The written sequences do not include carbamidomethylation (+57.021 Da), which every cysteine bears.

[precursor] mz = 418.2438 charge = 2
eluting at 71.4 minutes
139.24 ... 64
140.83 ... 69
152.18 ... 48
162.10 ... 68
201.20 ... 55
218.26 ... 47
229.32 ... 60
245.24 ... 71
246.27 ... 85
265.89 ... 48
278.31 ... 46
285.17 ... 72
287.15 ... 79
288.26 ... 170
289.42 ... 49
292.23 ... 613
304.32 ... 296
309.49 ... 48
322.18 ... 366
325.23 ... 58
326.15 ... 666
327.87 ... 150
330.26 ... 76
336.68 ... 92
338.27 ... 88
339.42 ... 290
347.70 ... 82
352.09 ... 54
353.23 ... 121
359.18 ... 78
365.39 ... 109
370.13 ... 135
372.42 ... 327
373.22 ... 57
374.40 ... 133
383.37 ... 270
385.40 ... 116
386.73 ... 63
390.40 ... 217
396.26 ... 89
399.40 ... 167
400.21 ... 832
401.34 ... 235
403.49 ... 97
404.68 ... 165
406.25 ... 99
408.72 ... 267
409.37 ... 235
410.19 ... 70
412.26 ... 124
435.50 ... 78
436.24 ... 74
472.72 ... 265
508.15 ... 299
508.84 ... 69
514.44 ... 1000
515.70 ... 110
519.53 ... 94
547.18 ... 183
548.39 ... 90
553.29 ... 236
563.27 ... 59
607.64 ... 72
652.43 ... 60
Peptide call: ALHPELR [moderate]
Peaks accounted for: [(288.26, "y2+"), (304.32, "b3-H2O+"), (322.18, "b3+"), (326.15, "y5++"), (409.37, "prec-H2O++"), (514.44, "y4+")]

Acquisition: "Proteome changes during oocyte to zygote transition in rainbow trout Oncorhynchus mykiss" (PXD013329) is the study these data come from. The sample was sourced from Oncorhynchus mykiss. Protein cleavage by trypsin. The instrument in this experiment was LTQ Orbitrap Elite; ions were fragmented by CID. Fragment tolerance: 0.5 m/z.